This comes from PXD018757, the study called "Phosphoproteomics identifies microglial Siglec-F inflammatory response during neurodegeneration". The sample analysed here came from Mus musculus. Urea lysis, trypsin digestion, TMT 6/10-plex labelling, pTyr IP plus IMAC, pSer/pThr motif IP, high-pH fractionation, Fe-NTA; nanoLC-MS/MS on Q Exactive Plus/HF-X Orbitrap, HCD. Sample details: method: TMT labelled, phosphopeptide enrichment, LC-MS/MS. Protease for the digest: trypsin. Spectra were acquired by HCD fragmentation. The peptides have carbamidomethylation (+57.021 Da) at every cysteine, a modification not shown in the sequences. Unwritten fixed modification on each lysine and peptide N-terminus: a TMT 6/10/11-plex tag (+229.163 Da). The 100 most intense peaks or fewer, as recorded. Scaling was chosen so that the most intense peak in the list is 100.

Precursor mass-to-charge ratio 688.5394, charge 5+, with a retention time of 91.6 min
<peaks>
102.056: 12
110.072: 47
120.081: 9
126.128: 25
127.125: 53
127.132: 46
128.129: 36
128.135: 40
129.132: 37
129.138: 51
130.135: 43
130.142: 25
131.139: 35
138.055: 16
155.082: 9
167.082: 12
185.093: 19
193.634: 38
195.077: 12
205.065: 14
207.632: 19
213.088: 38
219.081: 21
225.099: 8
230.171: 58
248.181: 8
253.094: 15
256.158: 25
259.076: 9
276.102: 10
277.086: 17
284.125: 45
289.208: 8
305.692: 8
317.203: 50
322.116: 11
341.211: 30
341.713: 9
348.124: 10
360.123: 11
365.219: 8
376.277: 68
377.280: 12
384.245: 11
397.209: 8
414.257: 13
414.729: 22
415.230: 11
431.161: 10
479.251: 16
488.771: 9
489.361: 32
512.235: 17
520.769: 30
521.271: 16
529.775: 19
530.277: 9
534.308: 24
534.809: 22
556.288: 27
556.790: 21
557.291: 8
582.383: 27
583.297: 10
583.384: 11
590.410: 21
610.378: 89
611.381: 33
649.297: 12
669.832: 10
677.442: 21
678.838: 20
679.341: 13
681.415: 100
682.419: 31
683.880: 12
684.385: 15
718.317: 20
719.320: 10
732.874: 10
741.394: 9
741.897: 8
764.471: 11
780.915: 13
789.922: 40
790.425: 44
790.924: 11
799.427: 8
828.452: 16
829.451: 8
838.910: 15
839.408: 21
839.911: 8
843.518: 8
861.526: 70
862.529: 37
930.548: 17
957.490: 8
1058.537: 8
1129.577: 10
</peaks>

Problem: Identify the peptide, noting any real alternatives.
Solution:
- SPPVAM[Oxidation]ETASTGM[Oxidation]AAVPDALDHS[Phospho]PSSTLK [firm]

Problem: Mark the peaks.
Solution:
immonium E: 102.056
immonium H: 110.072
tag reporter: 126.128
tag reporter: 127.125
tag reporter: 127.132
tag reporter: 128.129
tag reporter: 128.135
tag reporter: 129.132
tag reporter: 129.138
tag reporter: 130.135
tag reporter: 130.142
tag reporter: 131.139
int PS-H2O: 167.082
int PS: 185.093
int GM[Oxidation]: 205.065
int PD: 213.088
int AM[Oxidation]: 219.081
int DH-CO: 225.099
tag ion: 230.171
int DH: 253.094
int M[Oxidation]E-H2O: 259.076
int GM[Oxidation]A: 276.102
int M[Oxidation]E: 277.086
int PDA: 284.125
a1: 289.208
b1: 317.203
int AM[Oxidation]E: 348.124
int PPVA: 365.219
y1: 376.277
y1 13C: 377.280
int PDAL: 397.209
b2: 414.257
y2: 489.361
int PDALD: 512.235
y8-H3PO4^2: 534.308
y8-H3PO4^2 13C: 534.809
a4: 582.383
y8^2: 583.297
a4 13C: 583.384
y3: 590.410
b4: 610.378
b4 13C: 611.381
int PDALDH: 649.297
y4: 677.442
b5: 681.415
b5 13C: 682.419
y11-H3PO4^2: 683.880
y11-H3PO4^2 13C: 684.385
y11^2: 732.874
y12-H3PO4^2: 741.394
y12-H3PO4^2 13C: 741.897
y5: 764.471
y13-H3PO4^2: 789.922
y13-H3PO4^2 13C: 790.425
y13-H3PO4^2 13C2: 790.924
b6: 828.452
b6 13C: 829.451
y13^2: 838.910
y13^2 13C: 839.408
y13^2 13C2: 839.911
y6-H2O: 843.518
y6: 861.526
y6 13C: 862.529
y7-H3PO4: 930.548
b7: 957.490
b8: 1058.537
b9: 1129.577